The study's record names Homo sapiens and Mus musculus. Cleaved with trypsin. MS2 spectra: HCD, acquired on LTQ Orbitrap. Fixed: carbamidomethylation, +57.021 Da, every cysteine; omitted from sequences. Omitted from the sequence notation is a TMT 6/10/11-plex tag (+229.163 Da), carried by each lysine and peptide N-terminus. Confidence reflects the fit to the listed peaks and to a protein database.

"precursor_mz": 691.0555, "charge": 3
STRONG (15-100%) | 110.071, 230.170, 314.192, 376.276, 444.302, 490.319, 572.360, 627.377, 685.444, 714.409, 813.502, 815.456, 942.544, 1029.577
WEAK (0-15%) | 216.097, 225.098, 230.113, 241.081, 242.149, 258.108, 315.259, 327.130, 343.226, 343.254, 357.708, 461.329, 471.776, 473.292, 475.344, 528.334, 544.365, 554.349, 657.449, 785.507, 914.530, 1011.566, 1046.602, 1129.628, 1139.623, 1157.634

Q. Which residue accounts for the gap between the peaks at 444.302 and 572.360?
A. The peaks are 128.058 apart, matching glutamine (Q) with residue mass 128.059.

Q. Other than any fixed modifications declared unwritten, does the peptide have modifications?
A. No, there is none to report.

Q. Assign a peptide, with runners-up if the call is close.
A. LTQIQESQVTSHNK
Probability correct: 99%
Other candidates: none found

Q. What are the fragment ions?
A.
  376.276 y1
  490.319 y2
  627.377 y3
  314.192 y3++
  714.409 y4
  357.708 y4++
  815.456 y5
  914.530 y6
  343.254 b1
  444.302 b2
  572.360 b3
  685.444 b4
  813.502 b5
  942.544 b6
  1029.577 b7
  1157.634 b8
  473.292 y2-NH3
  554.349 b3-H2O
  1011.566 b7-H2O
  1139.623 b8-H2O
  315.259 a1
  544.365 a3
  657.449 a4
  785.507 a5
  216.097 int. SQ
  225.098 int. SH
  230.113 int. TQ
  242.149 int. QI
  258.108 int. QE
  110.071 immonium H
  230.170 tag ion